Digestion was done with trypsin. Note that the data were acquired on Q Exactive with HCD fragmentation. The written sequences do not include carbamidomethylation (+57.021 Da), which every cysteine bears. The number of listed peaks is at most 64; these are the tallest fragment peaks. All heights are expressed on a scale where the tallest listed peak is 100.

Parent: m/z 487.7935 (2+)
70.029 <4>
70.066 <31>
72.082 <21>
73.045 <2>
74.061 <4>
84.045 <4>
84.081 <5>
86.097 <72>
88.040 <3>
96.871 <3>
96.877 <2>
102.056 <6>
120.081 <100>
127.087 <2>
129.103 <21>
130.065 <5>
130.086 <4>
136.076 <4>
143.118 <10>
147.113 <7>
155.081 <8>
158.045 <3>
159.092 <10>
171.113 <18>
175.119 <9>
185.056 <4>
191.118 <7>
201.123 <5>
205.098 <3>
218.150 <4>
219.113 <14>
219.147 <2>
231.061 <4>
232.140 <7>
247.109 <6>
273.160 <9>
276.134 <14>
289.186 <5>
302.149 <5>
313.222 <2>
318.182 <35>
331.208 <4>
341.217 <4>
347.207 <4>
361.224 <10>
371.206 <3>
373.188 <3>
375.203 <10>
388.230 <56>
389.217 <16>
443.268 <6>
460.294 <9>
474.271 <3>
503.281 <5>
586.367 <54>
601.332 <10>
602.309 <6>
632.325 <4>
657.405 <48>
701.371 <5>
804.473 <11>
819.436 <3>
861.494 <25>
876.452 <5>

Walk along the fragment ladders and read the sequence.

Since the precursor at m/z 487.7935 has charge 2+, its neutral mass is 973.572 Da.

Take water plus a proton (19.018) as the start and read the y series from the C-terminus:
y1 175.119: +156.101 = R
y2 232.140: +57.021 = G
y3 331.208: +99.068 = V
y4 388.230: +57.022 = G
y6 586.367: +198.137 = tentatively V + V
y7 657.405: +71.038 = A
y8 804.473: +147.068 = F
y9 861.494: +57.021 = G
Going from the last y ion to the whole peptide (MH+): 113.09 = L/I

The b ions, taken from the N-terminus, build up from a proton (1.007):
b2 171.113: +170.106 = tentatively A + V, or G + L/I, order unknown
b3 318.182: +147.069 = F
b4 389.217: +71.035 = A

That gives LGFA<198.137>GVGR; these steps do not settle the rest. Each L may be isoleucine.

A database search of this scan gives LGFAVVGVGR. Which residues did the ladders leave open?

VV weighs 198.137, for the gap of 198.137.
Its calculated mass is 973.571 Da, and the precursor gives 973.572.

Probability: 99%
Marked peaks: [(72.08, "immonium V"), (86.10, "immonium L/I"), (120.08, "immonium F"), (143.12, "a(2)"), (171.11, "b(2)"), (175.12, "y(1)"), (191.12, "internal FA-CO"), (205.10, "internal GF"), (219.11, "internal FA"), (232.14, "y(2)"), (276.13, "internal GFA"), (318.18, "b(3)"), (331.21, "y(3)"), (361.22, "a(4)"), (371.21, "b(4)-H2O"), (375.20, "internal GFAV"), (388.23, "y(4)"), (389.22, "b(4)"), (586.37, "y(6)"), (657.41, "y(7)"), (804.47, "y(8)"), (861.49, "y(9)")]